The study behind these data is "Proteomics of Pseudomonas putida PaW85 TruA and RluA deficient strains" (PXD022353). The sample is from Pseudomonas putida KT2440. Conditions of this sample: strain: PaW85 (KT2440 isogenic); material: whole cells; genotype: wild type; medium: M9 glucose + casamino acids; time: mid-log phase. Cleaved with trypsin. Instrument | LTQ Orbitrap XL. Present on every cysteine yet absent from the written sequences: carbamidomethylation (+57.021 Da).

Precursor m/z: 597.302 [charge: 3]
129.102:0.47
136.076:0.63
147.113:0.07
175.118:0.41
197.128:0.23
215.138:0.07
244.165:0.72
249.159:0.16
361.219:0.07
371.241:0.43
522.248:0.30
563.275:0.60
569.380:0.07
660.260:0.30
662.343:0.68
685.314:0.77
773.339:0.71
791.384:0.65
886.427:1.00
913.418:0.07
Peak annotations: y(1) (175.12), y(3) (361.22), y(5) (563.28), b(6) (660.26), y(6) (662.34), b(7) (773.34), y(7) (791.38), b(8) (886.43)
Potential peptides:
1. SERDGDILLEVSDSVR | near certain
Mods: none
Formula: C73H124N22O30
Share of listed intensity explained: 53%
Bonds covered: 8 of 15
Source protein: Magnesium transporter MgtE (mgtE, Q88EJ1)
Location: 90-105
Neutral mass: 1788.884 Da
Residues whose order the peaks leave open: S1-D6, S12-D13, S14-V15